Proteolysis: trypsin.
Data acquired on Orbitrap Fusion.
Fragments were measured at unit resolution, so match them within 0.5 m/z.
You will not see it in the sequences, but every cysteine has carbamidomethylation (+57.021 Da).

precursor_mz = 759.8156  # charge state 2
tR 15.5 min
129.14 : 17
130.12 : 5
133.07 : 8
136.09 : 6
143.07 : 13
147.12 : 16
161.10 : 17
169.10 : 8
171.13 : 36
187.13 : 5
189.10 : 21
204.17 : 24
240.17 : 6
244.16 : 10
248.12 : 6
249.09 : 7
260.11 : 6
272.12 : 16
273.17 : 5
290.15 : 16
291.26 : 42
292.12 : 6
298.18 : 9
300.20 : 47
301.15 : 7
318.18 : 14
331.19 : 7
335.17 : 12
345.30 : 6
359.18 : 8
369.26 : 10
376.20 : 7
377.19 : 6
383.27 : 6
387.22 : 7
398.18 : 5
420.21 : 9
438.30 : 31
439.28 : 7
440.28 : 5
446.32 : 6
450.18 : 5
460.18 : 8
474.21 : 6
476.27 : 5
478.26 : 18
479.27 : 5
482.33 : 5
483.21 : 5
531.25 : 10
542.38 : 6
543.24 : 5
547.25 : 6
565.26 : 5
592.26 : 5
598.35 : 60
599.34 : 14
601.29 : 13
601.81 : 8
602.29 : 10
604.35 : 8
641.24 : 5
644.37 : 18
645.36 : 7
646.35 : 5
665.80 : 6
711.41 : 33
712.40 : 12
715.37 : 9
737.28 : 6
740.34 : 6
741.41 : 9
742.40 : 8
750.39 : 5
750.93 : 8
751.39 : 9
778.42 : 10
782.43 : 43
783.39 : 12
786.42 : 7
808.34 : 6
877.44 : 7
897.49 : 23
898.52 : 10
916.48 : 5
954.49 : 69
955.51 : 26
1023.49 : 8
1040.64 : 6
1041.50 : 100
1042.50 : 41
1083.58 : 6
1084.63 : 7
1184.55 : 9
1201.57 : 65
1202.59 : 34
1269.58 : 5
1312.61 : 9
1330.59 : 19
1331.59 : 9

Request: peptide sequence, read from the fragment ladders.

The 2+ precursor at m/z 759.8156 corresponds to a neutral mass of 1517.617 Da.

y series, reading in from the C-terminus, initial value water plus a proton (19.018):
y1 147.12: +128.10 = K/Q
y2 204.17: +57.05 = G
y3 291.26: +87.09 = S
y4 438.30: +147.04 = F
y5 598.35: +160.05 = C(+57.02)
y6 711.41: +113.06 = L/I
y7 782.43: +71.02 = A
y8 897.49: +115.06 = D
y9 954.49: +57.00 = G
y10 1041.50: +87.01 = S
y11 1201.57: +160.07 = C(+57.02)
y12 1330.59: +129.02 = E
MH+ - last y ion: 188.03 = possibly G + M, or S + T

b ions: N-terminus first, starting mass one proton (1.007):
b2 189.10: +188.09 = possibly G + M, or S + T
b3 318.18: +129.08 = E
b4 478.26: +160.08 = C(+57.02)
b5 565.26: +87.00 = S
b7 737.28: +172.02 = possibly A + T, or D + G
b8 808.34: +71.06 = A

Together the steps give (188.09 Da)ECSGDALCFSG(K/Q), with each open stretch written as its mass. Any L could be I.

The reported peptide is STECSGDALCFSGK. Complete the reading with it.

188.09 Da is ST, whose residues add up to 188.080.
The whole peptide comes to 1517.613 Da, against 1517.617 measured.

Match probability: 99%
Peaks accounted for: y1-H2O (129.14); y1 (147.12); a2 (161.10); b2-H2O (171.13); y2-NH3 (187.13); b2 (189.10); y2 (204.17); a3 (290.15); y3 (291.26); b3-H2O (300.20); b3 (318.18); y4-H2O (420.21); y4 (438.30); y4 isotope (439.28); a4 (450.18); b4-H2O (460.18); b4 (478.26); b4 isotope (479.27); b5-H2O (547.25); b5 (565.26); y5 (598.35); y5 isotope (599.34); y11 2+ (601.29); b6-H2O (604.35); y12 2+ (665.80); y6 (711.41); y6 isotope (712.40); b7 (737.28); precursor-H2O 2+ (750.93); y7 (782.43); y7 isotope (783.39); b8 (808.34); y8 (897.49); y8 isotope (898.52); y9 (954.49); y9 isotope (955.51); y10-H2O (1023.49); y10 (1041.50); y10 isotope (1042.50); y11-NH3 (1184.55); y11 (1201.57); y11 isotope (1202.59); y12-H2O (1312.61); y12 (1330.59); y12 isotope (1331.59)